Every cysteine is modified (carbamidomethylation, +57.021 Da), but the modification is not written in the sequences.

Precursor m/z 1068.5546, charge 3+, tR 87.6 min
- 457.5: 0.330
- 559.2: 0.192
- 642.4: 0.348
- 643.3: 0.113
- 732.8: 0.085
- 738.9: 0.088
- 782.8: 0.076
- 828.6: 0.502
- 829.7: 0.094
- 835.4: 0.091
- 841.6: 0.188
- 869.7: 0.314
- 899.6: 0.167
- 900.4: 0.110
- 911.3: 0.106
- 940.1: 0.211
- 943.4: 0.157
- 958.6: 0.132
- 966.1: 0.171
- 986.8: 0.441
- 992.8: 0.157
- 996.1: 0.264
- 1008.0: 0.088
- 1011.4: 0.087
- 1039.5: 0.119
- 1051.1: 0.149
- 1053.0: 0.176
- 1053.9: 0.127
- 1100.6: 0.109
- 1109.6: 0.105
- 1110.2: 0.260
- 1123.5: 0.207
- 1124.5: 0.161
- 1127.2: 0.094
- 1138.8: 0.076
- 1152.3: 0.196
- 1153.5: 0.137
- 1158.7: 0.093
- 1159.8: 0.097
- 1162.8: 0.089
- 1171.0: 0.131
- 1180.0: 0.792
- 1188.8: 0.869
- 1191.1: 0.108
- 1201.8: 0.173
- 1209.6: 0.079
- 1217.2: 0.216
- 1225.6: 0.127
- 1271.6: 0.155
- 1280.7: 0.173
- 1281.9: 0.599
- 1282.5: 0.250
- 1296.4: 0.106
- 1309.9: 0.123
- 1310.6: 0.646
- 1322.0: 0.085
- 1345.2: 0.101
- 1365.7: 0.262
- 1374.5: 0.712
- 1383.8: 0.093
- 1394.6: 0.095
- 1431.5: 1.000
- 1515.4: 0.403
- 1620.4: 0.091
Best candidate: GALERAGVDPGEVDEVILGQVLSAGEGQNPAR
Probability: 90%
Runners-up: n/a
PTMs: none
Molecular formula: C135H223N41O49
Calculated monoisotopic mass: 3202.6218 Da
Error: +6.3 ppm
Explained intensity: 54%
Backbone bonds with an ion: 10 of 31
Protein: Beta-ketothiolase (GR204_19850, A0A6P0B931)
Protein positions: 38-69
Protein's organism: Rhizobium leguminosarum
Precursor neutral mass: 3202.642 Da
Stretches of unproven order: G1-D9, P10-L18, G19-L22, G25-E26, P30-A31
Ions assigned:
  457.5 y4
  642.4 y6
  643.3 y6+i
  828.6 y8
  829.7 y8+i
  841.6 a9
  869.7 b9
  899.6 y9
  986.8 y10
  1180.0 b24-18^2
  1188.8 b24^2
  1281.9 b26^2
  1310.6 b27^2
  1374.5 b28^2
  1383.8 y14
  1431.5 b29^2
  1515.4 b31^2

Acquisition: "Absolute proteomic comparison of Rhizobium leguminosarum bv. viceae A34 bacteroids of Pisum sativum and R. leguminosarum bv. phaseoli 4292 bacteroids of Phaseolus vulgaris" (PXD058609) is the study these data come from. Conditions of this sample: material: root nodule bacteroids. enzyme=trypsin. Mass spectrometer LTQ Orbitrap, fragmentation CID. MS2 resolution: low (0.5 m/z tolerance).